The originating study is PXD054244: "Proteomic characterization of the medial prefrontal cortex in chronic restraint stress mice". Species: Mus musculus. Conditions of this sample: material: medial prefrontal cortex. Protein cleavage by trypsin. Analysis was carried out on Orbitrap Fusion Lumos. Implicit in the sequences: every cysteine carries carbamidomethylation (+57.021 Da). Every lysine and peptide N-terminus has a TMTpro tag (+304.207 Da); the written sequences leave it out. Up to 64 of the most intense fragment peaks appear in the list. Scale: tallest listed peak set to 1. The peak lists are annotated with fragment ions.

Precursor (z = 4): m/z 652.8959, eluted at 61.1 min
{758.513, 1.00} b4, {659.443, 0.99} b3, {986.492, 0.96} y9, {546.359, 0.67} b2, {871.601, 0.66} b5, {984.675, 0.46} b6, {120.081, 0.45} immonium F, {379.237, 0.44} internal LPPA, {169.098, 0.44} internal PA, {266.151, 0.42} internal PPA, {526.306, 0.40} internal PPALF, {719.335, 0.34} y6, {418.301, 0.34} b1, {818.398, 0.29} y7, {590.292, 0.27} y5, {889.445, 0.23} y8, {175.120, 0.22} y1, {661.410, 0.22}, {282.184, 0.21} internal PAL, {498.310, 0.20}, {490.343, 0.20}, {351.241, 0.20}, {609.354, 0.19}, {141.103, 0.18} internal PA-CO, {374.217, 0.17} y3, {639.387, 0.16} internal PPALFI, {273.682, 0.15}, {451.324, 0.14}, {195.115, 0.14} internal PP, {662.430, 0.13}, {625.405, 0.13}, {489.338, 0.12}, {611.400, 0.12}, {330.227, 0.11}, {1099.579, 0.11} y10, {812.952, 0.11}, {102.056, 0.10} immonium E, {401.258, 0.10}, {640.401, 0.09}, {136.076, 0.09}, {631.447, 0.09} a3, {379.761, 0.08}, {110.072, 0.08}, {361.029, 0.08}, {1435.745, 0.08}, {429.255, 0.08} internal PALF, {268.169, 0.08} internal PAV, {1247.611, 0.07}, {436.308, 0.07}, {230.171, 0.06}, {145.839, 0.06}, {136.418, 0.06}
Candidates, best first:
  LQLVLLPPALFIPAVESEAQR, near certain, 99%
Bonds covered: 14 of 20; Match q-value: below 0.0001; Protein match: Dipeptidyl peptidase 9 (Dpp9, Q8BVG4); Position in protein: 375-395; Species: Mus musculus; Measured neutral mass: 2607.554 Da